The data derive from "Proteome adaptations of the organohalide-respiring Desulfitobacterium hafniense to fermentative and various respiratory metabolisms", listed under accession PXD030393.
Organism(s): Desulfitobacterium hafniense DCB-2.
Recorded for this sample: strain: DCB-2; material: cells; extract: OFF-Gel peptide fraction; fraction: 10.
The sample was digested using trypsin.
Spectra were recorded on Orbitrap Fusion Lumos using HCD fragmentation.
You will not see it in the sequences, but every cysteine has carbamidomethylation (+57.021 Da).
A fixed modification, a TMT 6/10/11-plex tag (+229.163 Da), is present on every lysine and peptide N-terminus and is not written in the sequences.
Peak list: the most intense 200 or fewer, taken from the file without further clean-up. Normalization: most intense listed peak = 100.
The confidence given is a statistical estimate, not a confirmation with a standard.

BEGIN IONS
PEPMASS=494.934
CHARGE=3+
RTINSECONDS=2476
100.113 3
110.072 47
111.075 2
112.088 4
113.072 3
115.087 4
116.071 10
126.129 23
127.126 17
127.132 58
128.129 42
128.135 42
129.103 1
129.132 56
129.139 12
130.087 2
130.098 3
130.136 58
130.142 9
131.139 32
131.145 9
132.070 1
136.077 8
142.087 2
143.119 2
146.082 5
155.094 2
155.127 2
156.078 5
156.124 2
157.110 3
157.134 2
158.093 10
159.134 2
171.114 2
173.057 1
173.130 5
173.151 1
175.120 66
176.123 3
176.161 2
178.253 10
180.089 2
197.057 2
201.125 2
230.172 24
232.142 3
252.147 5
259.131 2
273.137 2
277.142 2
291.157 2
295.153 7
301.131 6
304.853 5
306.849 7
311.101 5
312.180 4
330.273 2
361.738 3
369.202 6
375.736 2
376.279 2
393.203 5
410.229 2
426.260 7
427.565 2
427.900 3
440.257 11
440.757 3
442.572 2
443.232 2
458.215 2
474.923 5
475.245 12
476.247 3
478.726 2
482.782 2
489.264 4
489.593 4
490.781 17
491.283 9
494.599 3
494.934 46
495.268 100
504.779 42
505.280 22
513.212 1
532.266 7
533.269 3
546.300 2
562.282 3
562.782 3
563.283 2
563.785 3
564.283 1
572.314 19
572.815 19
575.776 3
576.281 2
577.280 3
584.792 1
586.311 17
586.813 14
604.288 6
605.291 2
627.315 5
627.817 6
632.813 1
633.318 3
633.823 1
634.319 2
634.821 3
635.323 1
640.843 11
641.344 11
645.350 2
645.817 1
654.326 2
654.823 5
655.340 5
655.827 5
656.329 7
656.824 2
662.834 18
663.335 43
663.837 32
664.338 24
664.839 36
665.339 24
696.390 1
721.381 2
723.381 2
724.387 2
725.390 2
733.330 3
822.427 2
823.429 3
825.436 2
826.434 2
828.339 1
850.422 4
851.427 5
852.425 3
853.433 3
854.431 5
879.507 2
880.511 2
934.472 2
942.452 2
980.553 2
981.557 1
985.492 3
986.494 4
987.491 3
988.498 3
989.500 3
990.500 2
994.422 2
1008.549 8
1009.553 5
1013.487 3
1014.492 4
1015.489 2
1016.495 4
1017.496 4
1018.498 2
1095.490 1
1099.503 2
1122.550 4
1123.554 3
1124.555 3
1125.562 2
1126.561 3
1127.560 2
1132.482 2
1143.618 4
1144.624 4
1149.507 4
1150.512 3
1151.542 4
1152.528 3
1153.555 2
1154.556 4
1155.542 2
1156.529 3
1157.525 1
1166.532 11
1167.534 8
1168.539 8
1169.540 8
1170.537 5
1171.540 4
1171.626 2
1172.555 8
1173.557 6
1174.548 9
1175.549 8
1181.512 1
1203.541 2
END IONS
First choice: M[Dioxidation]KEEYHR - highly likely
Modified residues: dioxidation on M1
Formula: C58[13C]8H105N15[15N]2O19S
Matched intensity: 47%
From protein: Iron (Metal) dependent repressor, DtxR family (Dhaf_3457, B8FQ14)
Protein positions: 114-120
Order not fixed by the main ion series: none
Interpreted peaks: [(175.12, "y1 +R"), (312.18, "y2 +H"), (475.25, "y3 +Y"), (604.29, "y4 +E"), (733.33, "y5 +E"), (393.20, "b1 +M[Dioxidation]"), (375.74, "b2 2+ +K"), (879.51, "b3 +E"), (440.26, "b3 2+"), (1008.55, "b4 +E"), (504.78, "b4 2+"), (586.31, "b5 2+ +Y"), (157.11, "y1-H2O"), (158.09, "y1-NH3"), (295.15, "y2-NH3"), (458.22, "y3-NH3"), (980.55, "a4"), (494.93, "p 3+"), (110.07, "imm H"), (112.09, "imm R-NH3"), (136.08, "imm Y"), (230.17, "intact tag"), (126.13, "reporter"), (127.13, "reporter"), (127.13, "reporter"), (128.13, "reporter"), (128.14, "reporter"), (129.13, "reporter"), (129.14, "reporter"), (130.14, "reporter"), (130.14, "reporter"), (131.14, "reporter"), (131.15, "reporter"), (111.08, "imm H M+1"), (176.12, "y1 M+1"), (440.76, "b3 2+ M+1"), (476.25, "y3 M+1"), (505.28, "b4 2+ M+1"), (586.81, "b5 2+ M+1"), (605.29, "y4 M+1"), (981.56, "a4 M+1"), (1009.55, "b4 M+1")]